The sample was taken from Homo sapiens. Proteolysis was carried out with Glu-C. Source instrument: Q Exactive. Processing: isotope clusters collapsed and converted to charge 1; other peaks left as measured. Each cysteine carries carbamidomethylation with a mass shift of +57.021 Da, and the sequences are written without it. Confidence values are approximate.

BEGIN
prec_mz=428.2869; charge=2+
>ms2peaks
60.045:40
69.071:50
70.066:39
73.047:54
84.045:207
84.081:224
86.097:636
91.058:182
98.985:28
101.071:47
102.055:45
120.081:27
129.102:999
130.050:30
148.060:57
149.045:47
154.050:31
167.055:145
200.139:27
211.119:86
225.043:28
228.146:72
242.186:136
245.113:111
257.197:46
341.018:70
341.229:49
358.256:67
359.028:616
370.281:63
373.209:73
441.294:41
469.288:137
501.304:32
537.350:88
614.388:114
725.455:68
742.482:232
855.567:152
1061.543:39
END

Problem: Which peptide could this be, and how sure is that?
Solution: IKLKKPE (confidence 99%)

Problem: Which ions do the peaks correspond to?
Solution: 70.066 P immonium, 84.045 E-H2O immonium, 84.081 K-NH3 immonium, 86.097 L/I immonium, 102.055 E immonium, 130.050 y1-H2O, 148.060 y1, 242.186 b2, 245.113 y2, 370.281 internal KLK, 373.209 y3, 501.304 y4, 614.388 y5, 725.455 y6-NH3, 742.482 y6, 855.567 precursor

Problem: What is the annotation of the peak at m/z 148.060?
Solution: m/z: 148.060 | Ion: y1 | Description: the last residue (E), charge 1+

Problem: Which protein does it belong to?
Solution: Protein SGT1 homolog (SUGT1, Q9Y2Z0), residues 244 to 250; it is shared, with other genes numbering 1.